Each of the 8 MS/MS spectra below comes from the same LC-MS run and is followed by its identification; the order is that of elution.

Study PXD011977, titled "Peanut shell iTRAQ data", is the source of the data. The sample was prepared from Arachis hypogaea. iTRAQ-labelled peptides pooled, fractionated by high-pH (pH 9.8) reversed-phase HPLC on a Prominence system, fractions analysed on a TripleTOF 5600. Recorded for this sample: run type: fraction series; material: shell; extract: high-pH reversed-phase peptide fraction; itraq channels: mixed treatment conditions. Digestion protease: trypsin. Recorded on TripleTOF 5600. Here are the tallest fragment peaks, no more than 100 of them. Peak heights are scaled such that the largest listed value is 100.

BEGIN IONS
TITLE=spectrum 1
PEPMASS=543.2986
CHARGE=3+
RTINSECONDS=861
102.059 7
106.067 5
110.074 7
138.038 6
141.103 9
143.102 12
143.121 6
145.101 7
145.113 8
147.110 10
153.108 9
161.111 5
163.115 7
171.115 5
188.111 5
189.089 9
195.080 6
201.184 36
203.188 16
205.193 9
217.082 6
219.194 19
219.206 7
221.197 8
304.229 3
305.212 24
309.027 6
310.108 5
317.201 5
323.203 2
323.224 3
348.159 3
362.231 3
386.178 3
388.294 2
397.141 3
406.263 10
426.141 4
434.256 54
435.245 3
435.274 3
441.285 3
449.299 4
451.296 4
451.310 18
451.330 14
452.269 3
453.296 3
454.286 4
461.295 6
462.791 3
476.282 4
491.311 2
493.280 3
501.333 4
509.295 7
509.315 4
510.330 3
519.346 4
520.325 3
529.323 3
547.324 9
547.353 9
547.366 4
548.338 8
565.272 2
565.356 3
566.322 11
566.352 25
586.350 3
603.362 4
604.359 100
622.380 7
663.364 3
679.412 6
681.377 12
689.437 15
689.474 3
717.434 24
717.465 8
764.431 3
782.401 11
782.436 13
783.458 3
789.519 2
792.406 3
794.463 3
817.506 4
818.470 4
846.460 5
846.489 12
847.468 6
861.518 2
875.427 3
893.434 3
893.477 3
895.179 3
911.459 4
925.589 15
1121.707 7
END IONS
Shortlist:
1. (itraq8)-ELGLETDDK(itraq8) - 99%
PTMs: an iTRAQ 8-plex tag on the N-terminus and an iTRAQ 8-plex tag on K9 | Intensity explained: 37%
Fragment ions:
305.21 intact tag
406.26 a1
434.26 b1
451.31 y1
519.35 a2
529.32 b2-H2O
548.34 y2-H2O
566.35 y2
586.35 b3-H2O
604.36 b3
663.36 y3-H2O
681.38 y3
717.43 b4
846.49 b5
911.46 y5

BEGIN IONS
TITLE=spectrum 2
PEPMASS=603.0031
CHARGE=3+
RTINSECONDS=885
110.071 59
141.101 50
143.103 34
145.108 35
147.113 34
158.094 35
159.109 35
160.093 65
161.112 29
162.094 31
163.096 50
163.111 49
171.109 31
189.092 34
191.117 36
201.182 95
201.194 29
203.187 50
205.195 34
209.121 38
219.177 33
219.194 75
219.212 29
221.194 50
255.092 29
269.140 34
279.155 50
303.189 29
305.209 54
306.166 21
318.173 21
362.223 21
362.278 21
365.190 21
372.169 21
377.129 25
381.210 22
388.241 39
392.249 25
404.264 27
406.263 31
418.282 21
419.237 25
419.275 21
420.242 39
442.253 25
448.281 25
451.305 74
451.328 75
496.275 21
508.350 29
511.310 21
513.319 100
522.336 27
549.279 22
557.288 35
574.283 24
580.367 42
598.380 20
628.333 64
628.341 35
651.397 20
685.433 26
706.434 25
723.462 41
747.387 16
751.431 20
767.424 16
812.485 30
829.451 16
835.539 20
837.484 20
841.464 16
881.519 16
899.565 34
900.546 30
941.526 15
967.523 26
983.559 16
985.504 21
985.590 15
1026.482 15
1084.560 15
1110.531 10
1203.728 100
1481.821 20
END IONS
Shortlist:
1. (itraq8)-HDAIATGNPLPIQR - 85%
PTMs: an iTRAQ 8-plex tag on the N-terminus | Intensity explained: 19%
Fragment ions:
110.07 imm H
158.09 y1-NH3
279.16 b2^2
305.21 intact tag
362.22 y6^2
496.28 y4-NH3
513.32 y4
557.29 b2
628.33 b3
706.43 y6-NH3
723.46 y6
837.48 y7
1084.56 b8

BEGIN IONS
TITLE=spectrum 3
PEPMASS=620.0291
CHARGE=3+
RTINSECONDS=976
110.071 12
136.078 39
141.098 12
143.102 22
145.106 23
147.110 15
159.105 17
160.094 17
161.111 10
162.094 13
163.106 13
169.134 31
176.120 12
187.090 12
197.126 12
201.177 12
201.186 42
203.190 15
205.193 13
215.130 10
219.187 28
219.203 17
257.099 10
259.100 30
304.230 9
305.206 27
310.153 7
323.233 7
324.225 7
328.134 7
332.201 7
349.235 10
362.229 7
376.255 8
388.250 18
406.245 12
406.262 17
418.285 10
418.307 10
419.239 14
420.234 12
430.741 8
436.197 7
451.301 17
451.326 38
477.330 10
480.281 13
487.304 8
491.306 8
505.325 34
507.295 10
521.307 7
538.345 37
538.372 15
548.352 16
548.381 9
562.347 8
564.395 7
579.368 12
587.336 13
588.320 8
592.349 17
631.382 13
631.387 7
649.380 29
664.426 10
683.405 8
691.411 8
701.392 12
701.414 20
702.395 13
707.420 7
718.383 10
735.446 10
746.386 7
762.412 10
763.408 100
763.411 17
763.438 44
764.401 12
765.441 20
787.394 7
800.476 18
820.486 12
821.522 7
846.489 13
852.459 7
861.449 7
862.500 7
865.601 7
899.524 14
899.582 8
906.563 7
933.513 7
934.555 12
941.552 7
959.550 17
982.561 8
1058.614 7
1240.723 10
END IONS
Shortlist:
1. (itraq8)-TVSGNPVVVYSK(itraq8) - 99%
PTMs: an iTRAQ 8-plex tag on the N-terminus and an iTRAQ 8-plex tag on K12 | Intensity explained: 25%
Fragment ions:
136.08 imm Y
406.26 b1
451.33 y1
477.33 a2
491.31 y6-NH3^2
505.33 b2
538.35 y2
592.35 b3
631.38 b4-H2O
649.38 b4
683.41 y3-H2O
701.41 y3
746.39 b5-NH3
763.44 b5
800.48 y4
941.55 b7-H2O
959.55 b7
1058.61 b8

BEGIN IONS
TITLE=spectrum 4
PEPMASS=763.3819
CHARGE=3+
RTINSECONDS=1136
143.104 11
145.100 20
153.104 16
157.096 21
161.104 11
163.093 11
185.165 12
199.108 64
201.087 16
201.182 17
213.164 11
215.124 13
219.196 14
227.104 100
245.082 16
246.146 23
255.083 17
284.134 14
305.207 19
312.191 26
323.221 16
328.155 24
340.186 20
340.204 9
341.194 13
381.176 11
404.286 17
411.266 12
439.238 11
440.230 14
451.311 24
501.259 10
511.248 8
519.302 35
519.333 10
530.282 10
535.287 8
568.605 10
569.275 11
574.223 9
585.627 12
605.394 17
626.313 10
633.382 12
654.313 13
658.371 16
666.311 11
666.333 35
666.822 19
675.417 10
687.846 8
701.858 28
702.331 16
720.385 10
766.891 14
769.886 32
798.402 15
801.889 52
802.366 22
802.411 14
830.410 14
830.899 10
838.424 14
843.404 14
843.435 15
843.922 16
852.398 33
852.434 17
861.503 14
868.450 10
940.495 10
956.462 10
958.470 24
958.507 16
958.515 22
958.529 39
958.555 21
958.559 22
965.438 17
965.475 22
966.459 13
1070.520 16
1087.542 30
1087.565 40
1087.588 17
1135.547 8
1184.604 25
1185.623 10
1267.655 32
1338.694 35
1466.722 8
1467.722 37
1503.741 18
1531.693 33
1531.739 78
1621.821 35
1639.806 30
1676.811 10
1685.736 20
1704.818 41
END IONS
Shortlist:
1. (itraq8)-VDRPADEPM(ox)AEATPEIVGA - 99%
PTMs: an iTRAQ 8-plex tag on the N-terminus and oxidation on M9 | Intensity explained: 30% | Organism: Arachis hypogaea
Fragment ions:
246.15 y3
340.19 int(PEI)
404.29 b1
519.30 b2
535.29 b7-H2O^2
658.37 b3-NH3
666.33 b9^2
675.42 b3
701.86 b10^2
801.89 b12^2
843.40 b13-H2O^2
852.40 b13^2
868.45 y9-H2O
956.46 b15-H2O^2
958.53 b6
965.48 b15^2
1087.57 b7
1184.60 b8
1267.66 b9-CH4SO
1338.69 b10-CH4SO
1503.74 a11
1531.74 b11

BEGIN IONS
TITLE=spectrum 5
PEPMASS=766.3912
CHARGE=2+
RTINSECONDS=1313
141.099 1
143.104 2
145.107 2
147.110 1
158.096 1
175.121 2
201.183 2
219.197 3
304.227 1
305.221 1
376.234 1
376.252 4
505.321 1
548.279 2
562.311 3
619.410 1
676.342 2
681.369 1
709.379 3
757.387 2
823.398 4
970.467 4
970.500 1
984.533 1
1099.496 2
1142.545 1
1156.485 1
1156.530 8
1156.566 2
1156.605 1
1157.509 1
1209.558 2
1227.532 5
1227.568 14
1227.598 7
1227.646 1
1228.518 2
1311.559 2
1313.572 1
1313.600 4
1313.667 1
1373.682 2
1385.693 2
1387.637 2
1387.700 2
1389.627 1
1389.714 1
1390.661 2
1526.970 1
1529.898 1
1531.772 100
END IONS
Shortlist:
1. (itraq8)-AGEFFQSAQSR - 99%
PTMs: an iTRAQ 8-plex tag on the N-terminus | Intensity explained: 62%
Fragment ions:
175.12 y1
376.25 b1
548.28 y5
562.31 b3
676.34 y6
709.38 b4
757.39 prec-H2O^2
823.40 y7
970.47 y8
1099.50 y9
1156.53 y10
1531.77 prec

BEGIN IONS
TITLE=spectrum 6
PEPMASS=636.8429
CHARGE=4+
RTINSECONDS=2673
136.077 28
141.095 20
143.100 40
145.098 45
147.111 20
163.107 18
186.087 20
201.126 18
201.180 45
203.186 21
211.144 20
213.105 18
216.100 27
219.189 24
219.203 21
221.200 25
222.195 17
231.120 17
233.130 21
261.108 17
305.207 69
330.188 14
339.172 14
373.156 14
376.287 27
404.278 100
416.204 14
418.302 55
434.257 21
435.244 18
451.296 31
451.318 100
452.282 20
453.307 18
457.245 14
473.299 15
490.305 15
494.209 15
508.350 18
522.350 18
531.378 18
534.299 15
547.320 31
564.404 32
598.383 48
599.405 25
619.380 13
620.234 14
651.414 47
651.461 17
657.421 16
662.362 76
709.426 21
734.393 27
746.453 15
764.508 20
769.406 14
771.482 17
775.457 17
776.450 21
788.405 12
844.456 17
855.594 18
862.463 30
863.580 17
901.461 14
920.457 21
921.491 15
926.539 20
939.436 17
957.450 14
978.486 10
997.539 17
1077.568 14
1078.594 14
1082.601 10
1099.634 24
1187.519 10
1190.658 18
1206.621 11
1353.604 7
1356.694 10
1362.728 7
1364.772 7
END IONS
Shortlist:
1. (itraq8)-IEDLSSQLQTQAAEQFK(itraq8) - 99%
PTMs: an iTRAQ 8-plex tag on the N-terminus and an iTRAQ 8-plex tag on K17 | Intensity explained: 20%
Fragment ions:
418.30 b1
451.32 y1
598.38 y2
662.36 b3
709.43 y3-NH3
775.46 b4
844.46 b5-H2O
926.54 y5
1077.57 b7
1190.66 b8

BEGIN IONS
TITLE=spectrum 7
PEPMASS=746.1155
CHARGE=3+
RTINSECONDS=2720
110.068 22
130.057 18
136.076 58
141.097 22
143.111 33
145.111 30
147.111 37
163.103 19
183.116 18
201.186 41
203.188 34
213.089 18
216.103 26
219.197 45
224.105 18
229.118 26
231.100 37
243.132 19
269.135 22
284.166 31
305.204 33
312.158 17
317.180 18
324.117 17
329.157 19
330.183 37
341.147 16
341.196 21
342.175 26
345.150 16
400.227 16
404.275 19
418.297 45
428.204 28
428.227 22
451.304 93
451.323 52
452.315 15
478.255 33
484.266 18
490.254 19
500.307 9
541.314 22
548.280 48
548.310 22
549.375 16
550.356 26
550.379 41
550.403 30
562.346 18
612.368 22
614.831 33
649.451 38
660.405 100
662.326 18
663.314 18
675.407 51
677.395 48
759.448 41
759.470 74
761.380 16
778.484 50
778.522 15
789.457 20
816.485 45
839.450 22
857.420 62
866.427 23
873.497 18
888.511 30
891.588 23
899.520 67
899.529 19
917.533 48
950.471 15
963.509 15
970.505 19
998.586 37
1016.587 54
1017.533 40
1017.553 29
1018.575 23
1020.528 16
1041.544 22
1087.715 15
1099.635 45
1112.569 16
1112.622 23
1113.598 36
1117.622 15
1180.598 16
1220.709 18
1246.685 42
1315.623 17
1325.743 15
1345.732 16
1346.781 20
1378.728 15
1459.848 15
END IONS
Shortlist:
1. (itraq8)-INQVGTVTEVIEVVK(itraq8) - 99%
PTMs: an iTRAQ 8-plex tag on the N-terminus and an iTRAQ 8-plex tag on K15 | Intensity explained: 26%
Fragment ions:
342.18 int(NQV)
418.30 b1
451.32 y1
550.38 y2
649.45 y3
660.41 b3
759.47 b4
778.48 y4
816.49 b5
891.59 y5
899.53 b6-H2O
917.53 b6
998.59 b7-H2O
1016.59 b7
1099.64 b8-H2O
1246.69 b9
1459.85 y11-H2O

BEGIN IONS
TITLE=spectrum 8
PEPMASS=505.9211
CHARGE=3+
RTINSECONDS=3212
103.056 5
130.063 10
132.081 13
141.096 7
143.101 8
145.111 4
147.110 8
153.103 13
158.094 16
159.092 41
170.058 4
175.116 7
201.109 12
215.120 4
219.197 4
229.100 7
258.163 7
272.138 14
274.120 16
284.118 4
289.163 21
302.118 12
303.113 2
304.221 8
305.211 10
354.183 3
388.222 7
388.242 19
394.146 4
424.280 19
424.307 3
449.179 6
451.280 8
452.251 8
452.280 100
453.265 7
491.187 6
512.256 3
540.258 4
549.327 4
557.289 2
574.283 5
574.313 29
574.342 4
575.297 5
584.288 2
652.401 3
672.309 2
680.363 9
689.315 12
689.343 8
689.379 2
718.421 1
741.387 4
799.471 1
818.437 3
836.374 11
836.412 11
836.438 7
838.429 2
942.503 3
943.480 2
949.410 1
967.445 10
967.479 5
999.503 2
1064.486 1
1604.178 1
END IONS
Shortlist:
1. (itraq8)-FPMFDWVGGR - 99%
PTMs: an iTRAQ 8-plex tag on the N-terminus | Intensity explained: 52%
Fragment ions:
158.09 y1-NH3
159.09 imm W
175.12 y1
229.10 int(PM)
272.14 y3-NH3
289.16 y3
305.21 intact tag
424.28 a1
449.18 int(FDW)
452.28 b1
549.33 b2
557.29 y5-NH3
574.31 y5
672.31 y6-NH3
680.36 b3
689.34 y6
836.41 y7
967.45 y8
1064.49 y9